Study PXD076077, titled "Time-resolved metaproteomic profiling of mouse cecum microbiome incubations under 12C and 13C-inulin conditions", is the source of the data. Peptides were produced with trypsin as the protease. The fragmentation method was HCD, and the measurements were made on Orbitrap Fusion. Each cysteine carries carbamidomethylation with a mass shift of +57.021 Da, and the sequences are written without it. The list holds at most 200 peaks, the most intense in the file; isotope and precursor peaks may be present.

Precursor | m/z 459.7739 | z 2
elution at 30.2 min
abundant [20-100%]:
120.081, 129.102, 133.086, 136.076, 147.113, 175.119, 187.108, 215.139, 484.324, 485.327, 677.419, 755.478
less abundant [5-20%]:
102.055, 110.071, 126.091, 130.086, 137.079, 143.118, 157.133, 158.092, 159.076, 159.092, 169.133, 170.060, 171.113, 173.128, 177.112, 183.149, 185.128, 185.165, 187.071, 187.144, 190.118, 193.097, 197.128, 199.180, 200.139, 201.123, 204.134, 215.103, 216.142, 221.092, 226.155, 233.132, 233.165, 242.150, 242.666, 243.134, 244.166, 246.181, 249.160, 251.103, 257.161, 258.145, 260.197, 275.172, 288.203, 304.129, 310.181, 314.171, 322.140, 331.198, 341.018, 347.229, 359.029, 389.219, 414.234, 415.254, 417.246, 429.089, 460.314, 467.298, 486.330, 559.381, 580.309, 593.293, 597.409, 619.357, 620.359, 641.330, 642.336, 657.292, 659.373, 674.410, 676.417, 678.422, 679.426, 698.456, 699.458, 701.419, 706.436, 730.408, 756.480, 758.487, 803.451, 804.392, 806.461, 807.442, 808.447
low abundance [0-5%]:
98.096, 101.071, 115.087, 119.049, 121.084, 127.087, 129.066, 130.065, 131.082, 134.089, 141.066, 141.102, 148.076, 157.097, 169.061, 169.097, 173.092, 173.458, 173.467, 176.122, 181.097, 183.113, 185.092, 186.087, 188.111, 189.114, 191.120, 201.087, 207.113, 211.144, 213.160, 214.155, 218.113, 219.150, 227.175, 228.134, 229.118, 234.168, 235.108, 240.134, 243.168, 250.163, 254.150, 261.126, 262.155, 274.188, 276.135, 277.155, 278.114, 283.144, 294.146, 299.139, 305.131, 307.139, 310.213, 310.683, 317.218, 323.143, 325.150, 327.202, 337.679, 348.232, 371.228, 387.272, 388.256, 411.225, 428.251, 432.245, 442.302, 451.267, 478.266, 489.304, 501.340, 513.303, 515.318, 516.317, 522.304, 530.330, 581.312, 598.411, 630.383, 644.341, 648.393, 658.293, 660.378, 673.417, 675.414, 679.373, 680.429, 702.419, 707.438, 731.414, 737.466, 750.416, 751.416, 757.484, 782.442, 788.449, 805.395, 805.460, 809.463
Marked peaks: 175.12 is y1+ +R, 274.19 is y2+ +V, 387.27 is y3+ +I, 484.32 is y4+ +P, 242.67 is y4++, 597.41 is y5+ +L, 698.46 is y6+ +T, 755.48 is y7+ +G, 221.09 is b2+ +YG, 322.14 is b3+ +T, 158.09 is y1-NH3+, 257.16 is y2-NH3+, 467.30 is y4-NH3+, 737.47 is y7-H2O+, 304.13 is b3-H2O+, 193.10 is a2+, 294.15 is a3+, 310.21 is int. PIV, 136.08 is imm Y, 137.08 is imm Y M+1, 176.12 is y1+ M+1, 243.17 is y4++ M+1, 305.13 is b3-H2O+ M+1, 323.14 is b3+ M+1, 485.33 is y4+ M+1, 486.33 is y4+ M+2, 598.41 is y5+ M+1, 699.46 is y6+ M+1, 756.48 is y7+ M+1, 757.48 is y7+ M+2
Proposed peptides:
1) YGTLPIVR (confidence 0.50)
2) YGTIPIVR (confidence 0.50)
Neutral mass: 917.533 Da